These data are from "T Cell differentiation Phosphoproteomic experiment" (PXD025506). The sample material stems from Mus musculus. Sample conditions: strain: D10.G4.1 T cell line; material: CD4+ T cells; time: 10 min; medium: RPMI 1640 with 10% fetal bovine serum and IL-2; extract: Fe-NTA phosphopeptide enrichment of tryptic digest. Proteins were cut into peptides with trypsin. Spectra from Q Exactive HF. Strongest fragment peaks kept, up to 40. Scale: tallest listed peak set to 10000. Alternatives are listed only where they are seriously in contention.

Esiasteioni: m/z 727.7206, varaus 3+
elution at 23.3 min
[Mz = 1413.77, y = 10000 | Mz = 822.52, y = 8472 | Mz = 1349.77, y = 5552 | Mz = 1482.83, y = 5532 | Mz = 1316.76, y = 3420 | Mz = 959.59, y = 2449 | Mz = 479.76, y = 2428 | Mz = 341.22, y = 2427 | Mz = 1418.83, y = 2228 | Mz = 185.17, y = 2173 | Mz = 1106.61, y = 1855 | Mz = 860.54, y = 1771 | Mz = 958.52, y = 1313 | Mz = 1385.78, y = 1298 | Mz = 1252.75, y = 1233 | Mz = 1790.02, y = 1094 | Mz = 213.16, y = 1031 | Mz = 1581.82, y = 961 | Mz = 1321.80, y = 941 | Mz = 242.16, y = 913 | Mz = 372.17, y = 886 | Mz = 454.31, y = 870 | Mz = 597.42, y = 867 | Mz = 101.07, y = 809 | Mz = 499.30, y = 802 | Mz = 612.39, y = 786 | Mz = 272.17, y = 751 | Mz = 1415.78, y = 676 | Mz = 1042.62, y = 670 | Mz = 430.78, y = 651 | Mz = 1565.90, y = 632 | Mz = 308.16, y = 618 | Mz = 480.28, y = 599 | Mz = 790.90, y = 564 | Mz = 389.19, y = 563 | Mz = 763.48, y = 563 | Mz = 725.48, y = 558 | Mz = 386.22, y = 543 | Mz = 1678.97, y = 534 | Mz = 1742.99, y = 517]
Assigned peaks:
* 272.17 = y2
* 386.22 = y3
* 499.30 = y4
* 612.39 = y5
* 822.52 = y7
* 959.59 = y8
* 1106.61 = y9
* 1316.76 = y11
* 213.16 = b2
* 341.22 = b3
* 454.31 = b4
* 1042.62 = y9-64
* 1252.75 = y11-64
* 1385.78 = y12-98
* 1482.83 = y13-98
* 185.17 = a2
* 389.19 = int(QLM[Oxidation])
* 101.07 = Q immonium
Likeliest peptide: VIQLM[Oxidation]PS[Phospho]PIM[Oxidation]HPLILNPR [99%]
Modifications: oxidation on M5, phosphorylation on S7 and oxidation on M10 | Molecular formula: C95H162N25O27PS2 | Error: +6.8 ppm | Cleavages seen: 11 of 17 | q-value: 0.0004 | Protein: Transcription factor ETV6 (Etv6, P97360) | Taxon: Mus musculus | Neutral mass: 2180.140 Da